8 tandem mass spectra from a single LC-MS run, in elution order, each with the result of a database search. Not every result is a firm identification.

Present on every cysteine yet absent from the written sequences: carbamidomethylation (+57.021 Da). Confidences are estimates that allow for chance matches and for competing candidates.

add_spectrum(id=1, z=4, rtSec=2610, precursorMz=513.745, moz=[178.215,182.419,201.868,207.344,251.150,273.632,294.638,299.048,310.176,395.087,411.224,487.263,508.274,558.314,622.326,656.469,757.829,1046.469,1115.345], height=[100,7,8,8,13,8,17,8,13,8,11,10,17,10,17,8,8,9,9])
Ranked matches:
1. HLSK[GG]MQQNGYENPTYK	highly likely
Peaks accounted for:
310.176  y2
411.224  y3
508.274  y4
251.150  b2

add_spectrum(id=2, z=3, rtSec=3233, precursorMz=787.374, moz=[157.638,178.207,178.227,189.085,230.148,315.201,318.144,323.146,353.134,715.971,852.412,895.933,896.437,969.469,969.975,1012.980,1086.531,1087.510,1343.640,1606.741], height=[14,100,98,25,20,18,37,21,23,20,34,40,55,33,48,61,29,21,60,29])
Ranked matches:
1. STFSFSMTKPSEK[GG]ESEQPAK	highly likely
Peaks accounted for:
315.201  y3
1343.640  y11
852.412  y14++
895.933  y15++
969.469  y16++
1012.980  y17++
1086.531  y18++
189.085  b2
318.144  b3-H2O
230.148  int. TK
896.437  y15++ 13C
969.975  y16++ 13C

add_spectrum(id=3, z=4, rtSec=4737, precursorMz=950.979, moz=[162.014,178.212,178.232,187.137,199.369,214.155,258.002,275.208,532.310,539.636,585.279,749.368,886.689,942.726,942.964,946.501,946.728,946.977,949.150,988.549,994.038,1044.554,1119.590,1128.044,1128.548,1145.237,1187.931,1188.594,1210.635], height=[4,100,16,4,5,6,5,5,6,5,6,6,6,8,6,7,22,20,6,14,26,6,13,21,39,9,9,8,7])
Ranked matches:
1. QLQDMQDVGKVDAAWEPSK[GG]NTLIMGLGTQGAEKK	about even
Peaks accounted for:
275.208  y2
532.310  y5
988.549  y10
1119.590  y11
994.038  y18++
214.155  a2
946.728  prec-NH3++++
946.977  prec-NH3++++ 13C

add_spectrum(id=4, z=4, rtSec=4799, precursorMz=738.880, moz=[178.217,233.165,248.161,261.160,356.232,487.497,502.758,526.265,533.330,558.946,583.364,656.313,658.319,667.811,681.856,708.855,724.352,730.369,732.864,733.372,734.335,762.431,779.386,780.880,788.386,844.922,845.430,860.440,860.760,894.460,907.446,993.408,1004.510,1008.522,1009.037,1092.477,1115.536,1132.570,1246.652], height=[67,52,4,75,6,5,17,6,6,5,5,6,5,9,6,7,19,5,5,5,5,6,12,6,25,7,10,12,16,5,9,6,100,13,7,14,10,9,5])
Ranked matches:
1. LFLPEGPCDHTVVK[GG]LQPGDMAAITTK	highly likely
Peaks accounted for:
248.161  y2
533.330  y5
1004.510  y10
502.758  y10++
1132.570  y11
261.160  b2
1115.536  y11-NH3
356.232  b3-H2O
724.352  b13-H2O++
845.430  b14-H2O++
233.165  a2

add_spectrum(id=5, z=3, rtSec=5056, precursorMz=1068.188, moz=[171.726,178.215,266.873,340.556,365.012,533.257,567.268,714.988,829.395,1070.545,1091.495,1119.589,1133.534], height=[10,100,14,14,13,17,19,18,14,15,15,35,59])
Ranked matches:
1. LMYQELK[GG]VPAEEPANELPM[Oxidation]NEIEAWK	about even
Peaks accounted for:
1133.534  y9
567.268  y9++
829.395  y14++
1119.589  b8

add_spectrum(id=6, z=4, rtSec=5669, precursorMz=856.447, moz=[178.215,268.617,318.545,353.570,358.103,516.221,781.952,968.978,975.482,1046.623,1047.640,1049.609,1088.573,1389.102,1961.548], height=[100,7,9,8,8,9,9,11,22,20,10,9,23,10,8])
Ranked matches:
1. LLILIHDDLPTELCGFQGAEVLSENDLK[GG]R	about even
Peaks accounted for:
975.482  y7
1088.573  y8
968.978  y16++
1046.623  b9

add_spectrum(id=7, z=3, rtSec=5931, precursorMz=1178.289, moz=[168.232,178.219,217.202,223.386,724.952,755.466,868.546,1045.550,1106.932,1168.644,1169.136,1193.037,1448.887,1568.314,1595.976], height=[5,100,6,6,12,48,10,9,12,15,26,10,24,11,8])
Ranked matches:
1. NTPSPDVTLGTNPGTEDIQFPIQK[GG]IPLGLDLK	about even
Peaks accounted for:
755.466  y7
868.546  y8
1448.887  y12
724.952  y12++
1595.976  y13
1168.644  y20++
1169.136  y20++ 13C

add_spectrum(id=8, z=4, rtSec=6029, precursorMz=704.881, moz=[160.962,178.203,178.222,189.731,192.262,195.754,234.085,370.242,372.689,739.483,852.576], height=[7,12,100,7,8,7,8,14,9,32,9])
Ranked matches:
1. SLSDCVNYIVQDSK[GG]IQLPIIQLR	about even
Peaks accounted for:
739.483  y6
370.242  y6++
852.576  y7

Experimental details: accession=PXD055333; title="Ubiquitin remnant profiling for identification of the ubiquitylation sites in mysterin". organism=Homo sapiens. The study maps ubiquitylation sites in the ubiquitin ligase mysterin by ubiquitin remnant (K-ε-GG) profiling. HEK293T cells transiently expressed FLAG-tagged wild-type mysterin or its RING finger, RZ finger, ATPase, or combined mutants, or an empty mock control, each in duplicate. Sample conditions: strain: HEK293T; material: cells; extract: K-ε-GG ubiquitin remnant peptide enrichment. Protein digestion was performed with trypsin. The instrument in this experiment was Orbitrap Fusion Lumos; ions were fragmented by HCD.